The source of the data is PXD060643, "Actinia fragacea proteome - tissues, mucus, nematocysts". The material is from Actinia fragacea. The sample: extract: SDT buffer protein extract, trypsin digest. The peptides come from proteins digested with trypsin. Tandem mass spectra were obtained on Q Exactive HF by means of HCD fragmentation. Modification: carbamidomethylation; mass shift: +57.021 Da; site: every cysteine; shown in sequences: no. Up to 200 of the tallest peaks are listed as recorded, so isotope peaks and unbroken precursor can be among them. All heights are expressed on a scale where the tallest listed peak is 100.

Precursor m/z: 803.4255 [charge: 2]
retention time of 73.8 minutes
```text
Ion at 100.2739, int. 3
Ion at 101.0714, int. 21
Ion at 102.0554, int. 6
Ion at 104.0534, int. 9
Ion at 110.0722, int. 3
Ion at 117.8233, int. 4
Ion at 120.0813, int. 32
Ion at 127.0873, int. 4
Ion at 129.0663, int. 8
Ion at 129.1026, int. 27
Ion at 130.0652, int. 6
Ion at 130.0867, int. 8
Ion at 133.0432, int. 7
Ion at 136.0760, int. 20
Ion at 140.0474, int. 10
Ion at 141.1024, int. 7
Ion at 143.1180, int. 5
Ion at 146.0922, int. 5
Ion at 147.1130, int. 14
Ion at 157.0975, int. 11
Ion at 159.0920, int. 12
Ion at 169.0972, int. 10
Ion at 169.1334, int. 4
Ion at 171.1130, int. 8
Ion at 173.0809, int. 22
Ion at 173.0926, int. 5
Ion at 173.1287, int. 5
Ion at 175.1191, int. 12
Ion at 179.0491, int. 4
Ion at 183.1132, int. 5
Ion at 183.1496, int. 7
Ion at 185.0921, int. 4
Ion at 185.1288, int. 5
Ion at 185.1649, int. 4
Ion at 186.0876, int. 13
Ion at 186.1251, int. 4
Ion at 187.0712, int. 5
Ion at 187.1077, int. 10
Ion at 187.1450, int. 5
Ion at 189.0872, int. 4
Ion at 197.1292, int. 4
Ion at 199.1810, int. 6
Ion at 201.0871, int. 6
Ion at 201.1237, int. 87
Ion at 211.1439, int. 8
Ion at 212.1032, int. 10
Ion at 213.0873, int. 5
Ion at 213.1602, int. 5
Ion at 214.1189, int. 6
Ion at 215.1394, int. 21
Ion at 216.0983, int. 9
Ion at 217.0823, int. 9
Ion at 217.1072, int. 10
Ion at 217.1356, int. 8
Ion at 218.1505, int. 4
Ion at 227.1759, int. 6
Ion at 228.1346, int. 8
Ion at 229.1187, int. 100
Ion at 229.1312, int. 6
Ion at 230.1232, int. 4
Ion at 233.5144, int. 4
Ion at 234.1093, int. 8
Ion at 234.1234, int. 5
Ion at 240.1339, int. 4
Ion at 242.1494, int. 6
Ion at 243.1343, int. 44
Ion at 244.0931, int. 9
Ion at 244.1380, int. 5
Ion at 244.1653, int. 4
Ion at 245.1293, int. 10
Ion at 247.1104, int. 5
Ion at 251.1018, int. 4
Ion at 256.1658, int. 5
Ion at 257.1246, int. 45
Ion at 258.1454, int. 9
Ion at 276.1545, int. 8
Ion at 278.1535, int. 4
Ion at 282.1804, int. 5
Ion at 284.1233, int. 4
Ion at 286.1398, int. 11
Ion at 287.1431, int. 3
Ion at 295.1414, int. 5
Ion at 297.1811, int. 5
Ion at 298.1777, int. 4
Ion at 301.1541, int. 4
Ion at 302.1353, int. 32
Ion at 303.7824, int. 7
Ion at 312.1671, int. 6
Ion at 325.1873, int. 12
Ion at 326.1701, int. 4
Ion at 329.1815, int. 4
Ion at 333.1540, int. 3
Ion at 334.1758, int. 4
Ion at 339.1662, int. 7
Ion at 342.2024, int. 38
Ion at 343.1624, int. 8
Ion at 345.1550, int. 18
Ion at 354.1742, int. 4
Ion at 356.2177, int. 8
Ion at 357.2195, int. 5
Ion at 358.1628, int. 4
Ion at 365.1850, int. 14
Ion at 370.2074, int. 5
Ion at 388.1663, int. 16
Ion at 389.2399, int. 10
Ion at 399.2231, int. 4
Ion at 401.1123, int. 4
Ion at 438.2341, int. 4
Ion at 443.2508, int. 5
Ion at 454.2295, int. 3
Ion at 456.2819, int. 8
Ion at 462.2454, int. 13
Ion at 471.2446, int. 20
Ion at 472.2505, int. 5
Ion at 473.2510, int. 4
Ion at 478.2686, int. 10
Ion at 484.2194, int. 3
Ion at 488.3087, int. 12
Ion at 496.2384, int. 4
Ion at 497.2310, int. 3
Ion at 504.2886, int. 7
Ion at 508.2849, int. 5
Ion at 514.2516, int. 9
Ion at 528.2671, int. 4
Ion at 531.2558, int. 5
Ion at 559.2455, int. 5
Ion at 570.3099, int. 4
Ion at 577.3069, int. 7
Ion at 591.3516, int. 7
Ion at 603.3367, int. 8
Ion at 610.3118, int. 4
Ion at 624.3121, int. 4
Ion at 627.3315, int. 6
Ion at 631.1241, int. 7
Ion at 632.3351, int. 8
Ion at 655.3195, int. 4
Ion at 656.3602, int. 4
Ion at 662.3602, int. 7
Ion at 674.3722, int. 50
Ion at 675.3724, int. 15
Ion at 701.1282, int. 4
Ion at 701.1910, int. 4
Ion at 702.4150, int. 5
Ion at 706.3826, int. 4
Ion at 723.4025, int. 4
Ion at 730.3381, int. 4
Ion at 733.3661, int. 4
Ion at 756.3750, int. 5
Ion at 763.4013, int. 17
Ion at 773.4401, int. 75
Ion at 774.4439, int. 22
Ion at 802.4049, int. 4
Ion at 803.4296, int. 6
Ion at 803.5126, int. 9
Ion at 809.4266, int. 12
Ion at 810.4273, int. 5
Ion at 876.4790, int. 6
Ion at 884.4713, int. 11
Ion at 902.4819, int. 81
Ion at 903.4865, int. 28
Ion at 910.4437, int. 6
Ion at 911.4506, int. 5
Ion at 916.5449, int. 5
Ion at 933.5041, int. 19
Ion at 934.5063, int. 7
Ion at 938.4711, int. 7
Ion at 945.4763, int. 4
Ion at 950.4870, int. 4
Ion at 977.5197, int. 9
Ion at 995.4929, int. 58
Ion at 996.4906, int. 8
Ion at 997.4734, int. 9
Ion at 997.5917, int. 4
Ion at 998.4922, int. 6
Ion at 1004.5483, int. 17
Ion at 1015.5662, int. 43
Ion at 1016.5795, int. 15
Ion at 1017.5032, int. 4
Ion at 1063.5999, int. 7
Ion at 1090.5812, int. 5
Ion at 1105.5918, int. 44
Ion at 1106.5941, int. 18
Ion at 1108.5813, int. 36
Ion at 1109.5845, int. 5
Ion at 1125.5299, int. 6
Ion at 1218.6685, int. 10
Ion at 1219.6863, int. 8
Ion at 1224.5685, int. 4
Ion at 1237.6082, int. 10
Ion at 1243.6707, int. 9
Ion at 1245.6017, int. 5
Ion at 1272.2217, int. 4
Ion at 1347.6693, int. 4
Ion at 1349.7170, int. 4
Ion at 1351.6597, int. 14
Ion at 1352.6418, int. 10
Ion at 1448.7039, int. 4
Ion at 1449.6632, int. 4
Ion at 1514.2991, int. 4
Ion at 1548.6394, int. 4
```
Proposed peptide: AGQMITAGIGDILSMK (0.99)
Mods: none
Calculated monoisotopic mass: 1604.8266 Da
Error: +6.1 ppm
Matched intensity: 17%
Cleavages seen: 14 of 15
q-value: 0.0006
Precursor neutral mass: 1604.836 Da
Fragment ions: y(1) 147.1130; y(2) 278.1535; y(3) 365.1850; y(4) 478.2686; y(5) 591.3516; y(6) 706.3826; y(7) 763.4013; y(8) 876.4790; y(9) 933.5041; y(10) 1004.5483; y(11) 1105.5918; y(12) 1218.6685; y(13) 1349.7170; b(2) 129.0663; b(3) 257.1246; b(4) 388.1663; y(1)-H2O 129.1026; y(1)-NH3 130.0867; b(5)-NH3 484.2194; b(7)-H2O 655.3195; b(11)-H2O 997.4734; a(2) 101.0714; a(3) 229.1312; imm. M 104.0534; y(9)+i 934.5063; y(11)+i 1106.5941